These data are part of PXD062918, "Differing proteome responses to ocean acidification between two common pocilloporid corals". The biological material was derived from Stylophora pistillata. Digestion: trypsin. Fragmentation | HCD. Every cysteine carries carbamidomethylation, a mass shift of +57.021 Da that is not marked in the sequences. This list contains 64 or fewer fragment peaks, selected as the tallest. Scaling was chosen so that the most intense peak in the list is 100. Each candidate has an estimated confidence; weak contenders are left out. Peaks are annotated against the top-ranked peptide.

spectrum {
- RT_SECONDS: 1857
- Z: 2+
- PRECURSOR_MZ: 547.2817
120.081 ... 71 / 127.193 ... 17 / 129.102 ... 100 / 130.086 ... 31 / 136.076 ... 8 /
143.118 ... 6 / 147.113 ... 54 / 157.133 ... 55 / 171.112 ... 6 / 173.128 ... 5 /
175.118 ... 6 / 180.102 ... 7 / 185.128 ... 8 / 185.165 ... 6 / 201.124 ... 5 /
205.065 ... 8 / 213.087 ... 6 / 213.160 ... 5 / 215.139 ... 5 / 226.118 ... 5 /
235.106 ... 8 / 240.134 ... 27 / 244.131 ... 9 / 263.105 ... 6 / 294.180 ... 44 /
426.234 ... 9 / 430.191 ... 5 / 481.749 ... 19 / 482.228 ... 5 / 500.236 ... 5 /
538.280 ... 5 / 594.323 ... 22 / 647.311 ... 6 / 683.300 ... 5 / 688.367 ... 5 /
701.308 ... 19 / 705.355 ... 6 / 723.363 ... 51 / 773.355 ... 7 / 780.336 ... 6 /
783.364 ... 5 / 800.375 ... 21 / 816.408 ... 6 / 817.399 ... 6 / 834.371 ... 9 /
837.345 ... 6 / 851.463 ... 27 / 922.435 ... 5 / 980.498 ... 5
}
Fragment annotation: F immonium at 120.081, y(1)-H2O at 129.102, y(1)-NH3 at 130.086, y(1) at 147.113, y(2) at 294.180, y(7)++ at 426.234, int(ESNV) at 430.191, y(8)-H2O++ at 481.749, b(4)-H2O at 482.228, b(4) at 500.236, prec-H2O++ at 538.280, y(5) at 594.323, b(6)-H2O at 683.300, b(6) at 701.308, y(6)-H2O at 705.355, y(6) at 723.363, b(7) at 800.375, y(7) at 851.463, y(8) at 980.498
Peptide matches: {"(+42.01)-AEKESNVFK": "99%"}
Modifications: acetylation on the N-terminus
Chemical formula: C48H76N12O17
Calculated monoisotopic mass: 1092.5451 Da
Intensity explained: 65%
From protein: 14-3-3 protein-like (BMH1, A0A2B4S4B1)
Residues: 2-10
Protein's organism: Stylophora pistillata
Neutral mass: 1092.549 Da